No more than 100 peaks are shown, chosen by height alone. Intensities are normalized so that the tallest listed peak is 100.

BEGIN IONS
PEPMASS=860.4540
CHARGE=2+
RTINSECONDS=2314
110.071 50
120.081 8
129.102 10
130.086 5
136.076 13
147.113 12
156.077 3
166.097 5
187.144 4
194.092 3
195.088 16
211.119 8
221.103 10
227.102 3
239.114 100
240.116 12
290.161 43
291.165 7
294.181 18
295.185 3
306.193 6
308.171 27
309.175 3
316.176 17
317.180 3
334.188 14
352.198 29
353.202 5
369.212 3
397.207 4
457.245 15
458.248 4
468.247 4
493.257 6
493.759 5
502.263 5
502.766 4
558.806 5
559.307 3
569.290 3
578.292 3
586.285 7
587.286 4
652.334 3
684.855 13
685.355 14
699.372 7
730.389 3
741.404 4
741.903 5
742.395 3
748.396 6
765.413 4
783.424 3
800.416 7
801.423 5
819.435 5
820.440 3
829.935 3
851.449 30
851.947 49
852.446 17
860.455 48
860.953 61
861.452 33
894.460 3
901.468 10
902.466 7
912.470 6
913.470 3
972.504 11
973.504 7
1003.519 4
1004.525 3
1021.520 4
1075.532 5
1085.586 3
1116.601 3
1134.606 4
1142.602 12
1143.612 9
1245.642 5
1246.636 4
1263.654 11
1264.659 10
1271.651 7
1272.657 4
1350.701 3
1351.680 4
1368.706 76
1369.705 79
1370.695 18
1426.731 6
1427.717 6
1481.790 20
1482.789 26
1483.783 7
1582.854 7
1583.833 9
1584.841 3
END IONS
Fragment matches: 147.113 is y1, 294.181 is y2, 457.245 is y3, 586.285 is y4, 699.372 is y5, 800.416 is y6, 901.468 is y7, 972.504 is y8, 1085.586 is y9, 1142.602 is y10, 1271.651 is y11, 1368.706 is y12, 684.855 is y12(2+), 1481.790 is y13, 741.404 is y13(2+), 239.114 is b2, 352.198 is b3, 578.292 is b5, 748.396 is b7, 819.435 is b8, 1021.520 is b10, 1134.606 is b11, 1263.654 is b12, 1426.731 is b13, 129.102 is y1-H2O, 130.086 is y1-NH3, 1350.701 is y12-H2O, 1351.680 is y12-NH3, 221.103 is b2-H2O, 334.188 is b3-H2O, 730.389 is b7-H2O, 1003.519 is b10-H2O, 502.263 is b10-H2O(2+), 1116.601 is b11-H2O, 558.806 is b11-H2O(2+), 1245.642 is b12-H2O, 211.119 is a2, 851.449 is prec-H2O(2+), 851.947 is prec-NH3(2+), 860.455 is prec(2+), 227.102 is internal-PE, 397.207 is internal-LPEG, 468.247 is internal-PEGLA, 569.290 is internal-PEGLAT, 110.071 is H immonium, 120.081 is F immonium, 136.076 is Y immonium, 240.116 is b2+i, 295.185 is y2+i, 353.202 is b3+i, 458.248 is y3+i, 502.766 is b10-H2O(2+)+i, 559.307 is b11-H2O(2+)+i, 587.286 is y4+i, 685.355 is y12(2+)+i, 741.903 is y13(2+)+i, 801.423 is y6+i, 820.440 is b8+i, 852.446 is prec-NH3(2+)+i, 860.953 is prec(2+)+i, 861.452 is prec(2+)+2i, 902.466 is y7+i, 973.504 is y8+i, 1004.525 is b10-H2O+i, 1143.612 is y10+i, 1246.636 is b12-H2O+i, 1264.659 is b12+i, 1272.657 is y11+i, 1369.705 is y12+i, 1482.789 is y13+i, 1483.783 is y13+2i
Putative peptide: HTLPEGLATTLEYFK
Assignment confidence: 0.99
Other candidates: n/a
Mass error: +3.2 ppm
Explained intensity: 82%
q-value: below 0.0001
From protein: NAD-dependent epimerase/dehydratase (Amuc_0029, B2UL87)
Residues: 289-303
Organism: Akkermansia muciniphila
Precursor neutral mass: 1718.893 Da

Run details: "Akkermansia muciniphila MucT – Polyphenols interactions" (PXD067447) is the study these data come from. Sample organism: Akkermansia muciniphila ATCC BAA-835. Peptides were generated by digestion with trypsin. These are HCD spectra acquired on Orbitrap Exploris 480.